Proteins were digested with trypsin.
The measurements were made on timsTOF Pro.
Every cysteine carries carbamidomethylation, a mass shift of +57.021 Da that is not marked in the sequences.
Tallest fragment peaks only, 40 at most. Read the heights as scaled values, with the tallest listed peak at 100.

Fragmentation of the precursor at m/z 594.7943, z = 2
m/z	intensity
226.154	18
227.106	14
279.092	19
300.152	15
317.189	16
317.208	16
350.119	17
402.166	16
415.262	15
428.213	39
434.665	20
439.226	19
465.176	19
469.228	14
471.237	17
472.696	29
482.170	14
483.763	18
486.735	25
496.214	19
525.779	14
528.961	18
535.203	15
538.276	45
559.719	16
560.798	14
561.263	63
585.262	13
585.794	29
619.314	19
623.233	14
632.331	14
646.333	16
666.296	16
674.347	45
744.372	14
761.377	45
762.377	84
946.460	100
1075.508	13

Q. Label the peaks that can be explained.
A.
300.152,b3
317.189,y3
428.213,b4
561.263,y5
585.794,prec-H2O++
674.347,y6
761.377,y7
946.460,y9
1075.508,y10

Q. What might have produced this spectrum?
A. IEGQSIDEAAR, probability 99%

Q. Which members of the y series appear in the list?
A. y3, y5, y6, y7, y9 and y10.

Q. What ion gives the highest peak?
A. Assignment for m/z 946.460: y9, i.e. the last 9 residues (GQSIDEAAR), charge 1+.

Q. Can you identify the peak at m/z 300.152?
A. The ion b3 gives the peak at m/z 300.152; it corresponds to the first 3 residues (IEG), charge 1+.